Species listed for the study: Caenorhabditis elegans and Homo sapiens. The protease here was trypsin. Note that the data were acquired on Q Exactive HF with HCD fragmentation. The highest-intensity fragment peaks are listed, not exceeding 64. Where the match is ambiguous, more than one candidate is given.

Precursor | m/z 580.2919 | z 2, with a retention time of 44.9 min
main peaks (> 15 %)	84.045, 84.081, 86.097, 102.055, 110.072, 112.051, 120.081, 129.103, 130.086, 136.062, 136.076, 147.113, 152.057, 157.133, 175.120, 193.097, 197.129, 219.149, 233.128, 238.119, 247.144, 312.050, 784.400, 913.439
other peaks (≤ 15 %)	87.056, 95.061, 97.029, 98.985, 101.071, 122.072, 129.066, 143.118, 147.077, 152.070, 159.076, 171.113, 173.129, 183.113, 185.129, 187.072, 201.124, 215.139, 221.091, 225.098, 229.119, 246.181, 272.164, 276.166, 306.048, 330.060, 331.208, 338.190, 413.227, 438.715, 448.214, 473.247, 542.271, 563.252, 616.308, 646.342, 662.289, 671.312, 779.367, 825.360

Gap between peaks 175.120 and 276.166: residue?
They sit 101.046 apart, and that matches threonine (T) (residue mass 101.048).

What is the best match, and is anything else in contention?
- FVELEEHTR, secure

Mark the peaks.
84.045,imm E-H2O
86.097,imm L/I
102.055,imm E
110.072,imm H
120.081,imm F
175.120,y1
219.149,a2
247.144,b2
276.166,y2
413.227,y3
448.214,y7-H2O 2+
542.271,y4
671.312,y5
784.400,y6
913.439,y7

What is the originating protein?
Tyrosine-protein kinase receptor ver-3 (ver-3, Q21038, Caenorhabditis elegans), residues 39 to 47.

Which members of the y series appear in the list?
y1, y2, y3, y4, y5, y6 and y7.

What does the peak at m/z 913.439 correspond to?
For m/z 913.439, the assignment is y7: the last 7 residues (ELEEHTR), charge 1+.

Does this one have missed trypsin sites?
No site was missed.